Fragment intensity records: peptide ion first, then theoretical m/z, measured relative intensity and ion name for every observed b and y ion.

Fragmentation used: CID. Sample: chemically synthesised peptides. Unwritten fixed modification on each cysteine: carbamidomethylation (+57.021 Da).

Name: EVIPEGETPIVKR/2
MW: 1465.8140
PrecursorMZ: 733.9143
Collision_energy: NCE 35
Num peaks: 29
229.118 2 b2
303.214 1 y2
342.202 2 b3
357.237 1 y6²⁺
402.282 1 y3
439.255 1 b4
450.269 3 y8²⁺
514.790 1 y9²⁺
515.366 1 y4
563.317 100 y10²⁺
568.298 1 b5
612.419 5 y5
619.859 11 y11²⁺
625.319 1 b6
646.858 1 b12²⁺
669.393 4 y12²⁺
713.467 5 y6
754.362 1 b7
842.509 1 y7
855.409 1 b8
899.531 9 y8
952.462 1 b9
1028.573 2 y9
1065.546 1 b10
1125.626 29 y10
1164.615 1 b11
1238.710 1 y11
1292.710 1 b12
1337.779 1 y12

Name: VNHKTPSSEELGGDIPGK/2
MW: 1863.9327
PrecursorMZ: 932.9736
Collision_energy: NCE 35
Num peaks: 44
301.187 25 y3
351.178 10 b3
414.271 23 y4
443.237 1 y9²⁺
479.272 16 b4
490.743 1 b9²⁺
507.759 1 y10²⁺
529.298 2 y5
551.275 1 y11²⁺
555.265 1 b10²⁺
580.320 27 b5
586.320 4 y6
643.317 10 y13²⁺
643.341 10 y7
668.828 1 b13²⁺
677.373 2 b6
693.841 1 y14²⁺
726.342 7 b14²⁺
756.425 10 y8
757.888 6 y15²⁺
764.405 2 b7
782.884 6 b15²⁺
826.418 39 y16²⁺
831.410 2 b16²⁺
851.437 4 b8
859.921 8 b17²⁺
883.439 7 y17²⁺
885.468 7 y9
980.480 3 b9
1014.510 2 y10
1101.542 5 y11
1109.522 5 b10
1188.574 5 y12
1222.606 7 b11
1279.628 3 b12
1285.627 100 y13
1336.649 2 b13
1386.675 53 y14
1451.676 34 b14
1514.770 10 y15
1564.760 44 b15
1651.829 1 y16
1661.813 1 b16
1718.834 1 b17

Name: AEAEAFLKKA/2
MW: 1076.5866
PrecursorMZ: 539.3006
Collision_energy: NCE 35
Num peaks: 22
201.087 34 b2
218.150 17 y2
272.124 16 b3
339.221 4 y6²⁺
346.245 11 y3
401.167 10 b4
403.742 4 y7²⁺
430.729 3 b8²⁺
439.261 100 y8²⁺
459.329 12 y4
472.204 6 b5
494.777 18 b9²⁺
503.782 47 y9²⁺
606.397 20 y5
619.272 12 b6
677.434 33 y6
732.356 24 b7
806.477 18 y7
860.451 11 b8
877.514 39 y8
988.546 1 b9
1006.557 1 y9

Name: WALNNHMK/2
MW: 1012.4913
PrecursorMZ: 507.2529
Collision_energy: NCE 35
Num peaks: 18
147.113 3 y1
258.124 32 b2
265.131 1 y4²⁺
278.153 14 y2
322.153 10 y5²⁺
371.208 10 b3
378.695 19 y6²⁺
414.213 10 y7²⁺
415.212 3 y3
434.200 3 b7²⁺
485.251 22 b4
529.255 14 y4
599.294 4 b5
643.298 33 y5
736.353 15 b6
756.382 100 y6
827.419 23 y7
867.393 19 b7

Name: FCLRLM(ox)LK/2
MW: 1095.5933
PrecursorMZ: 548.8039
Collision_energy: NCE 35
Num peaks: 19
260.197 24 y2
289.149 1 b4²⁺
308.106 39 b2
338.712 1 y5²⁺
345.691 3 b5²⁺
395.254 2 y6²⁺
407.232 13 y3
419.209 31 b6²⁺
421.190 8 b3
475.270 62 y7²⁺
475.751 62 b7²⁺
520.316 24 y4
577.292 27 b4
676.417 24 y5
690.376 23 b5
789.502 72 y6
837.411 64 b6
949.532 8 y7
950.495 100 b7

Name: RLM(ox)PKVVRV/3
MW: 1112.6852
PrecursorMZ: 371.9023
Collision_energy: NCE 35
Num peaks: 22
118.086 2 y1
187.132 4 y3²⁺
209.118 7 b3²⁺
236.666 16 y4²⁺
270.192 10 b2
274.187 34 y2
300.713 1 y5²⁺
321.691 11 b5²⁺
349.240 12 y6²⁺
373.256 1 y3
417.228 50 b3
420.760 2 b7²⁺
422.757 2 y7²⁺
472.324 100 y4
479.299 5 y8²⁺
498.810 2 b8²⁺
514.281 2 b4
600.419 5 y5
642.376 5 b5
697.472 6 y6
840.512 1 b7
844.507 1 y7

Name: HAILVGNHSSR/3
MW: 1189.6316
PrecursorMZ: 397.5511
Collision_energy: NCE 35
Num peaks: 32
131.579 1 y2²⁺
175.095 3 y3²⁺
175.119 3 y1
209.103 56 b2
218.139 1 b4²⁺
243.625 26 y4²⁺
262.151 11 y2
267.674 2 b5²⁺
296.184 1 b6²⁺
300.646 10 y5²⁺
322.187 12 b3
329.157 21 y6²⁺
349.183 55 y3
353.206 1 b7²⁺
378.691 32 y7²⁺
421.735 16 b8²⁺
435.233 68 y8²⁺
435.271 68 b4
465.251 8 b9²⁺
486.242 22 y4
491.775 100 y9²⁺
508.767 2 b10²⁺
527.294 81 y10²⁺
534.340 17 b5
591.361 13 b6
600.285 7 y5
657.306 28 y6
705.404 17 b7
756.375 15 y7
842.463 1 b8
869.459 4 y8
982.543 1 y9

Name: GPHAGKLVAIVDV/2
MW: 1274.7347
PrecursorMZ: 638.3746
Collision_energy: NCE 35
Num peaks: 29
233.113 5 y2
292.140 3 b3
331.193 1 b7²⁺
332.182 12 y3
363.178 6 b4
380.727 3 b8²⁺
416.245 7 b9²⁺
420.199 1 b5
445.266 16 y4
457.289 1 y9²⁺
472.787 48 b10²⁺
516.303 8 y5
522.322 86 b11²⁺
548.294 4 b6
561.338 100 y11²⁺
579.835 91 b12²⁺
609.864 11 y12²⁺
615.371 9 y6
661.378 5 b7
728.455 1 y7
760.446 33 b8
831.484 20 b9
856.550 1 y8
913.572 13 y9
944.568 45 b10
984.609 9 y10
1043.636 11 b11
1121.668 2 y11
1158.663 1 b12

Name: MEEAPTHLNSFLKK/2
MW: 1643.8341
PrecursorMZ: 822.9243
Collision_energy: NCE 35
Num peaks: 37
261.090 9 b2
275.208 3 y2
388.292 6 y3
390.133 14 b3
398.668 1 b7²⁺
425.263 1 y7²⁺
455.210 1 b8²⁺
461.170 13 b4
493.793 8 y8²⁺
512.232 1 b9²⁺
535.360 7 y4
544.317 5 y9²⁺
555.748 3 b10²⁺
558.223 2 b5
592.843 38 y10²⁺
622.392 11 y5
628.362 64 y11²⁺
629.282 6 b11²⁺
659.271 3 b6
692.883 46 y12²⁺
736.435 26 y6
749.872 8 b13²⁺
757.404 10 y13²⁺
796.329 14 b7
849.519 22 y7
909.413 20 b8
986.578 19 y8
1023.456 11 b9
1087.626 8 y9
1110.488 12 b10
1184.679 100 y10
1255.716 14 y11
1257.557 12 b11
1370.641 49 b12
1384.758 10 y12
1498.736 14 b13
1513.801 1 y13

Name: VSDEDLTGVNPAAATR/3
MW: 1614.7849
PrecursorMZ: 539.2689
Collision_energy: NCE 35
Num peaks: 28
174.106 1 y3²⁺
175.119 12 y1
187.108 7 b2
245.143 6 y5²⁺
276.167 10 y2
293.669 98 y6²⁺
302.135 3 b3
347.204 28 y3
350.690 53 y7²⁺
400.225 12 y8²⁺
418.241 100 y4
431.177 12 b4
479.259 11 y10²⁺
489.278 29 y5
586.331 90 y6
593.315 6 y12²⁺
657.836 13 y13²⁺
659.288 7 b6
700.374 22 y7
715.350 17 y14²⁺
758.866 10 y15²⁺
760.336 6 b7
799.442 4 y8
817.357 7 b8
856.464 1 y9
916.426 8 b9
1030.469 4 b10
1198.559 1 b12

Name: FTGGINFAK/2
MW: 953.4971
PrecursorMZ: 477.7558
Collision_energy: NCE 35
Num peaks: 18
147.113 2 y1
218.150 1 y2
240.134 1 y4²⁺
249.123 29 b2
296.676 1 y5²⁺
306.145 1 b3
325.187 1 y6²⁺
353.698 1 y7²⁺
363.166 1 b4
365.218 1 y3
404.222 3 y8²⁺
590.293 1 b6
592.345 2 y5
649.367 4 y6
706.388 100 y7
737.362 1 b7
807.436 5 y8
808.399 6 b8

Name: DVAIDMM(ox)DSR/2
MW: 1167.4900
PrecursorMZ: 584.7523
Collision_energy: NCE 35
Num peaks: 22
175.119 2 y1
215.103 25 b2
262.151 11 y2
286.140 43 b3
328.131 2 y5²⁺
377.178 6 y3
385.644 3 y6²⁺
399.224 28 b4
442.186 7 y7²⁺
477.705 68 y8²⁺
514.251 6 b5
524.213 3 y4
527.239 7 y9²⁺
645.291 1 b6
655.254 14 y5
770.281 100 y6
792.327 8 b7
883.365 38 y7
907.354 11 b8
954.402 52 y8
994.386 7 b9
1053.470 1 y9